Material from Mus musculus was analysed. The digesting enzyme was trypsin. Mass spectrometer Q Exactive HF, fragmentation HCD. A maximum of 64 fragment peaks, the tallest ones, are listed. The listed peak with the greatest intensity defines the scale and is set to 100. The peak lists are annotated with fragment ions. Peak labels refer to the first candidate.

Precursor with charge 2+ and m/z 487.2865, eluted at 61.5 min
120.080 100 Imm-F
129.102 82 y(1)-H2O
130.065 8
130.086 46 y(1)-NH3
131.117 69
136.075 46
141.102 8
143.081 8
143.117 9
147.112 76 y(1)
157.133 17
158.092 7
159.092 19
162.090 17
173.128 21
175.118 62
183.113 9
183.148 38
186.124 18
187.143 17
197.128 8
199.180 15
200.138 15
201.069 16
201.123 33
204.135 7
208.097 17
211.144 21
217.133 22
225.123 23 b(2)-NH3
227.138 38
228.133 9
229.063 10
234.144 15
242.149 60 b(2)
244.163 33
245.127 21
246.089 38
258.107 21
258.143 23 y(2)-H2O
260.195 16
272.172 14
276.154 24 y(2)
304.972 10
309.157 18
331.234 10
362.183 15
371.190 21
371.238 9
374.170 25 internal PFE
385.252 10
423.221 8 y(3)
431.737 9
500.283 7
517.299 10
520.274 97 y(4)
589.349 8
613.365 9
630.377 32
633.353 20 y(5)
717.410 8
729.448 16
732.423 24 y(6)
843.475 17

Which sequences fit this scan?
LQVLPFEK (confidence 0.99)
Probable second peptide in the scan: MNVLADALK, charge 2, m/z 487.77; its peaks: b(2) 246.089, y(2) 260.195, y(3) 331.234, y(5) 517.299, y(6) 630.377, y(7) 729.448